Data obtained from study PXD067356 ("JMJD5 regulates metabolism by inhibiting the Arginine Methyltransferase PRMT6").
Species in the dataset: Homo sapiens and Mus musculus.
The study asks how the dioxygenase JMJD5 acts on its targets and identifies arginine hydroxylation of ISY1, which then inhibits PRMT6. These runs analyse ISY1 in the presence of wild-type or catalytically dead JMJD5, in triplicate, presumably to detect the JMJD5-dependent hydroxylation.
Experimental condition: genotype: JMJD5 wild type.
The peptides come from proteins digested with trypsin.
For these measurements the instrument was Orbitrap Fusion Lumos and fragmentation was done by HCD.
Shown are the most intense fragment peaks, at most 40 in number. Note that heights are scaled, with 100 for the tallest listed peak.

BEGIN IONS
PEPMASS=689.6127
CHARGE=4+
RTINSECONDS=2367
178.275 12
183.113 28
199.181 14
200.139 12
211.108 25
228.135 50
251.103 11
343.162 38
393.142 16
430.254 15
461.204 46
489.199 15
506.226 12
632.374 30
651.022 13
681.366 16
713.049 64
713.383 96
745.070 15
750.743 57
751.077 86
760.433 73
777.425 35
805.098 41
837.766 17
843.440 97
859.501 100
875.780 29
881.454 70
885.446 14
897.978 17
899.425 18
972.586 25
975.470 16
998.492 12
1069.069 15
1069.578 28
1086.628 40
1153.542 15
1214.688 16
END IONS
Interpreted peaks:
| m/z | ion |
|---|---|
| 632.374 | y5 |
| 760.433 | y6 +Q |
| 859.501 | y7 +V |
| 430.254 | y7++ |
| 972.586 | y8 +I |
| 1086.628 | y9 +N |
| 1214.688 | y10 +Q |
| 777.425 | y13++ +PNQ |
| 897.978 | y16++ +GPS |
| 651.022 | y17+++ +R |
| 1069.069 | y18++ +W |
| 713.049 | y18+++ |
| 750.743 | y19+++ +L |
| 805.098 | y20+++ +Y |
| 843.440 | y21+++ +D |
| 881.454 | y22+++ +N |
| 228.135 | b2 +LN |
| 343.162 | b3 +D |
| 506.226 | b4 +Y |
| 211.108 | b2-NH3 |
| 489.199 | b4-NH3 |
| 200.139 | a2 |
| 393.142 | NDY internal |
| 713.383 | y18+++ 13C |
| 751.077 | y19+++ 13C |
| 1069.578 | y18++ 13C |
Peptide: LNDYLWRGPSPNQQNIVQSLREK
Probability correct: 99%
Modified residues: none
Bonds covered: 14 of 22
Measured neutral mass: 2754.422 Da